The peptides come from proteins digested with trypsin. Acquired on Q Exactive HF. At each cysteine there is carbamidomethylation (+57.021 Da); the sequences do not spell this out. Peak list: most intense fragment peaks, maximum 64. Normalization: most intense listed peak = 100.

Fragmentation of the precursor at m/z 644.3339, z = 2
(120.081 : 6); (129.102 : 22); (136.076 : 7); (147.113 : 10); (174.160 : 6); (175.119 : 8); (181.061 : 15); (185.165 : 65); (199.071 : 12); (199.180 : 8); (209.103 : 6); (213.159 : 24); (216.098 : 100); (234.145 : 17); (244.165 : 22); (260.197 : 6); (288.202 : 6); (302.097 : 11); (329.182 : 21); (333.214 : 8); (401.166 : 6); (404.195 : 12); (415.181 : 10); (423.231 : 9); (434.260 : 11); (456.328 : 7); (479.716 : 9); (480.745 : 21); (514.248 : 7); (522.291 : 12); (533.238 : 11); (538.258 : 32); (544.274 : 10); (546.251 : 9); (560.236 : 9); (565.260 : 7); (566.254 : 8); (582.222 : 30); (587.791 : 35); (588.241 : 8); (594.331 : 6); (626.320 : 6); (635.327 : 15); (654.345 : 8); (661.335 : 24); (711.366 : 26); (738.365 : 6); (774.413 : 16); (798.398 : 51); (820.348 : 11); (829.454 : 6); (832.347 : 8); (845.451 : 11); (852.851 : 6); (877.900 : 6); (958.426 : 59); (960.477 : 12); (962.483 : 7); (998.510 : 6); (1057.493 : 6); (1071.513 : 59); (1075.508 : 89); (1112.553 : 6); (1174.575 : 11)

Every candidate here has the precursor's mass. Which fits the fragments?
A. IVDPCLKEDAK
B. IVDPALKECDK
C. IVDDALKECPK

It's C: IVDDALKECPK.

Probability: 99%
Matched peaks:
* 147.113 = y1 +K
* 244.165 = y2 +P
* 404.195 = y3 +C
* 533.238 = y4 +E
* 661.335 = y5 +K
* 774.413 = y6 +L
* 845.451 = y7 +A
* 423.231 = y7^2
* 960.477 = y8 +D
* 480.745 = y8^2
* 1075.508 = y9 +D
* 538.258 = y9^2
* 1174.575 = y10 +V
* 587.791 = y10^2
* 213.159 = b2 +IV
* 514.248 = b5 +DDA
* 129.102 = y1-H2O
* 1057.493 = y9-H2O
* 185.165 = a2
* 635.327 = prec-H2O^2
* 302.097 = internal DDA
* 401.166 = internal VDDA
* 415.181 = internal DDAL